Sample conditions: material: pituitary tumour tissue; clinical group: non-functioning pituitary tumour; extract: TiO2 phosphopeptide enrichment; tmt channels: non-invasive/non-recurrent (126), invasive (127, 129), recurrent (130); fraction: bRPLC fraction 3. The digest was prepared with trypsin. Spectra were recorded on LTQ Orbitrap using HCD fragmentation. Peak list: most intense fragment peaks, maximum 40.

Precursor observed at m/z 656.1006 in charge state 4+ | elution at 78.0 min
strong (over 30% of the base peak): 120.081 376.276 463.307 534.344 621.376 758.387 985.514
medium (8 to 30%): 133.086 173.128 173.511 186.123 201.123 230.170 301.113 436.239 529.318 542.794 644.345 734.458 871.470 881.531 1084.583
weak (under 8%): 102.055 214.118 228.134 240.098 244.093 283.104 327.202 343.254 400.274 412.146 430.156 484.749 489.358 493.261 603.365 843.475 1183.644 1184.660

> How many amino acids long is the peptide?
Its length is 20 residues.

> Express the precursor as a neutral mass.
2620.373 Da, i.e. (m/z − 1.00728) × 4.

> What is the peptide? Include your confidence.
(tmt)-LGEDNINVVEGNEQFISASK(tmt)
Match probability: 99%

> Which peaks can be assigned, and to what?
376.276 y1, 463.307 y2, 534.344 y3, 621.376 y4, 734.458 y5, 881.531 y6, 343.254 b1, 400.274 b2, 529.318 b3, 644.345 b4, 758.387 b5, 871.470 b6, 985.514 b7, 1084.583 b8, 1183.644 b9, 603.365 y4-H2O, 843.475 a6, 173.128 int(IS-CO), 186.123 int(NV-CO), 201.123 int(IS), 214.118 int(NV), 228.134 int(NI), 244.093 int(NE), 283.104 int(EGN-H2O), 301.113 int(EGN), 327.202 int(INV), 430.156 int(EGNE), 102.055 imm. E, 120.081 imm. F, 230.170 tag ion

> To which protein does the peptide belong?
Serine protease 1 (PRSS1, P00760, Bos taurus), residues 73 to 92.

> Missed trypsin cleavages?
There are none.

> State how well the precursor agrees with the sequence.
Error in ppm: -0.7 (calculated m/z 656.1010).